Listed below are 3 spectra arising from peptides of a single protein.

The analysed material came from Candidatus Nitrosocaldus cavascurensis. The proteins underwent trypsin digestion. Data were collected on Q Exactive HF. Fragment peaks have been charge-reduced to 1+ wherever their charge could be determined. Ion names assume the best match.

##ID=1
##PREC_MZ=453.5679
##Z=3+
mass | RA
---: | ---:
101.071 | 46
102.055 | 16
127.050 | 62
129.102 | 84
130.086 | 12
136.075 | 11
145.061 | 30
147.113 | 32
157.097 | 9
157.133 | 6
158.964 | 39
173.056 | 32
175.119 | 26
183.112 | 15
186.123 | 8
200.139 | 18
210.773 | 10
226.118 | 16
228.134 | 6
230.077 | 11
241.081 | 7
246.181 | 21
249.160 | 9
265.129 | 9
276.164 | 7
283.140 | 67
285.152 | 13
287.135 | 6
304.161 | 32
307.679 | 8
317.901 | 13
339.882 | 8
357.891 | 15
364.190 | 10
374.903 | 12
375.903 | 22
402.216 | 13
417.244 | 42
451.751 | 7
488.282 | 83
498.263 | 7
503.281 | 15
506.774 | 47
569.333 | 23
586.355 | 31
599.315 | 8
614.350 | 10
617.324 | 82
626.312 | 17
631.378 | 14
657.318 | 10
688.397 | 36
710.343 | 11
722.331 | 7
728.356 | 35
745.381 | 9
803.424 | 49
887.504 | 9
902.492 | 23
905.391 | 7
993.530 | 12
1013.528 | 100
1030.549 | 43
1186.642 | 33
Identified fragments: 147.113 (y1 +K) | 246.181 (y2 +V) | 503.281 (y4 +QE) | 631.378 (y5 +K) | 688.397 (y6 +G) | 803.424 (y7 +D) | 402.216 (y7^2+) | 902.492 (y8 +V) | 451.751 (y8^2+) | 1030.549 (y9 +Q) | 1186.642 (y11 +GV) | 173.056 (b2 +GD) | 230.077 (b3 +G) | 129.102 (y1-18) | 130.086 (y1-17) | 614.350 (y5-17) | 307.679 (y5-17^2+) | 1013.528 (y9-17) | 506.774 (y9-18^2+) | 145.061 (a2) | 101.071 (immonium Q) | 102.055 (immonium E)
Proposed sequence: GDGVQVDGKQEVK
Confidence: very high, 99%

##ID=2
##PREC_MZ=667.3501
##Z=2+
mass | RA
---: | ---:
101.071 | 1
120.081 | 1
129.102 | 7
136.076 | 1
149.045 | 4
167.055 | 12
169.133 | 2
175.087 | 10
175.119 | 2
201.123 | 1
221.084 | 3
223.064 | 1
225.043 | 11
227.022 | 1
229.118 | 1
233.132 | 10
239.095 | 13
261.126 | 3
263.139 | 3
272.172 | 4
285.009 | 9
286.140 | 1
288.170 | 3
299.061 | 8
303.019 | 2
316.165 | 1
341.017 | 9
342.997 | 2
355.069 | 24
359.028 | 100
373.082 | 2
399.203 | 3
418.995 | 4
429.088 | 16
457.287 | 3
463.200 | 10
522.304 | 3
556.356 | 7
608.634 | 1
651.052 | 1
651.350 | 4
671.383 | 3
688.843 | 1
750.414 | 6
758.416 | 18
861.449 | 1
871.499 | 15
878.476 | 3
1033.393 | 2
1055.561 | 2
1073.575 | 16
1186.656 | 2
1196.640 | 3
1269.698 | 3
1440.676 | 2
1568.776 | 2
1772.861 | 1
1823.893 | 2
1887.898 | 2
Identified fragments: 175.119 (y1 +R) | 272.172 (y2 +P) | 457.287 (y4 +GK) | 556.356 (y5 +V) | 671.383 (y6 +D) | 758.416 (y7 +S) | 871.499 (y8 +I) | 1073.575 (y9 +W(+15.99)) | 1186.656 (y10 +L) | 261.126 (b2 +M(+15.99)L) | 463.200 (b3 +W(+15.99)) | 1055.561 (y9-18) | 399.203 (b3-64) | 233.132 (a2)
Proposed sequence: M(+15.99)LW(+15.99)ISDVGKPR
Confidence: high, 90%

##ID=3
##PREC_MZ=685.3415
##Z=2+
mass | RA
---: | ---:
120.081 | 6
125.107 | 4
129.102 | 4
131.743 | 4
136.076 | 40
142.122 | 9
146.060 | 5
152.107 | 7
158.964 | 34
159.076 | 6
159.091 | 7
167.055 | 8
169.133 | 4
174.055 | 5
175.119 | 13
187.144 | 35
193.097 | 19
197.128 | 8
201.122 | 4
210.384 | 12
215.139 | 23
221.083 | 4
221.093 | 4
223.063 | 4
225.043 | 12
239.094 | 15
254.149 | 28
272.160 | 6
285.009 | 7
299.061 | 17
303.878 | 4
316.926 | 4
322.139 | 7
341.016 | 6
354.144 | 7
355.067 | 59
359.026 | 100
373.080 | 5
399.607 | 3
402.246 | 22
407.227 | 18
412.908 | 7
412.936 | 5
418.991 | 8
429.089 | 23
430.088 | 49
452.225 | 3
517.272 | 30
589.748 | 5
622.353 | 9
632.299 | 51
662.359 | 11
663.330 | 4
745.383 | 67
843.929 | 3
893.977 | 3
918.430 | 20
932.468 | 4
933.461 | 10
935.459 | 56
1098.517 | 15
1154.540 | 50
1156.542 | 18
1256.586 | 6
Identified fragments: 175.119 (y1 +R) | 402.246 (y3 +QV) | 517.272 (y4 +D) | 632.299 (y5 +D) | 745.383 (y6 +L) | 935.459 (y7 +W(+3.99)) | 1098.517 (y8 +Y) | 1256.586 (y10 +TG) | 215.139 (b2 +LT) | 272.160 (b3 +G) | 918.430 (y7-17) | 197.128 (b2-18) | 254.149 (b3-18) | 187.144 (a2) | 159.076 (internal TG) | 193.097 (internal GY-28) | 221.093 (internal GY) | 322.139 (internal TGY) | 354.144 (internal YW(+3.99)) | 136.076 (immonium Y) | 159.091 (immonium W)
Proposed sequence: LTGYW(+3.99)LDDQVR
Confidence: high, 90%

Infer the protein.
Putative Copper resistance D domain protein (NCAV_1576, A0A2K5ASY5).

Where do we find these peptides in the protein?
LTGYWLDDQVR (468-478), MLWISDVGKPR (603-613), GDGVQVDGKQEVK (886-898).

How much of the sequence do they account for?
They account for 35 of the protein's 940 residues (4%).